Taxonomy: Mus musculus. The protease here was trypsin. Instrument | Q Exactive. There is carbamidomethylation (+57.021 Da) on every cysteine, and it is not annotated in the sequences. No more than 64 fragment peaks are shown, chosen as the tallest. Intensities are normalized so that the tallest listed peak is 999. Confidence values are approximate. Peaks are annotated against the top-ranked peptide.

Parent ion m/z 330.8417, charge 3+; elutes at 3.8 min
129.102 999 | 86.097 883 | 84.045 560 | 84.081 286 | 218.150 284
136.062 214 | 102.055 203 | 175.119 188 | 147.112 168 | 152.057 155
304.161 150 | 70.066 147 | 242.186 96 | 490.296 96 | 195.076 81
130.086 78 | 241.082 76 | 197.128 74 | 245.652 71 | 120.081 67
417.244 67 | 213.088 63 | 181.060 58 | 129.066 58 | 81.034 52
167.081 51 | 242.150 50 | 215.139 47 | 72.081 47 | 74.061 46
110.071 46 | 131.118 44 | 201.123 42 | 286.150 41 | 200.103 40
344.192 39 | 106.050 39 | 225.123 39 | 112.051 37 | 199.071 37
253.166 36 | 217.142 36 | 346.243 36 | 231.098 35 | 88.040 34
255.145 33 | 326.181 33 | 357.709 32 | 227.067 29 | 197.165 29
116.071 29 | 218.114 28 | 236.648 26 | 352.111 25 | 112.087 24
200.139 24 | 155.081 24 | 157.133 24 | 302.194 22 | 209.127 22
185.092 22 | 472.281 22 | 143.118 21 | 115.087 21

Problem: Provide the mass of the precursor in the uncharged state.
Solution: 989.503 Da [(m/z − 1.00728) × 3].

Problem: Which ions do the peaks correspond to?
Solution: {"74.061": "y1(2+)", "84.045": "E-H2O immonium", "84.081": "K-NH3 immonium", "86.097": "L/I immonium", "102.055": "a1", "129.102": "y1-H2O", "130.086": "y1-NH3", "147.112": "y1", "200.139": "y2-H2O", "201.123": "y2-NH3", "217.142": "y4(2+)", "218.150": "y2", "231.098": "a2", "236.648": "y5-H2O(2+)", "241.082": "b2-H2O", "245.652": "y5(2+)", "302.194": "y6(2+)", "344.192": "int. GSKA", "346.243": "y3", "357.709": "y7-H2O(2+)", "472.281": "y5-H2O", "490.296": "y5"}

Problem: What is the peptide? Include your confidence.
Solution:
* EEELGSKAK (99%)